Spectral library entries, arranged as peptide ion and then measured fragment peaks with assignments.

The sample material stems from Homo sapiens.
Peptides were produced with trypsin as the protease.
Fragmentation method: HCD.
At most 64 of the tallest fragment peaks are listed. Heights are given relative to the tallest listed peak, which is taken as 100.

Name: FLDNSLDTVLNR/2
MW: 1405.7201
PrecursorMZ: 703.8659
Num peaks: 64
158.092 7 y_1-NH3
159.077 7
159.092 32
159.112 16
167.081 17
173.128 21 internal SL-CO
175.119 46 y_1
177.102 18
181.098 7
183.113 13 internal SL-H2O
185.092 20
185.165 32 internal VL-CO
187.108 22
199.107 14
201.123 21 internal SL
205.097 18
205.118 16
213.160 24 internal VL
215.139 13
223.107 12
226.118 8
228.135 7 internal LN
229.118 17 internal LD
230.114 16
233.164 100 a_2
234.145 13
244.092 8
254.114 14
256.145 13
261.159 26 b_2
270.145 7
272.134 8 y_2-NH3
279.097 7
280.166 7
289.161 19 y_2
298.139 14
299.098 14
304.165 18
366.131 8
368.193 8
376.188 8 b_3
388.218 48
402.244 26 y_3
475.250 14
501.312 14 y_4
588.331 13
602.362 78 y_5
647.292 8
701.361 7
717.390 62 y_6
739.364 7
745.418 18
830.470 39 y_7
860.445 19
917.505 33 y_8
954.439 7
988.504 20
1014.538 8
1031.549 33 y_9
1101.588 7
1102.589 16
1117.535 8
1129.556 21 y_10-NH3
1146.572 88 y_10
Confidence in the match: firm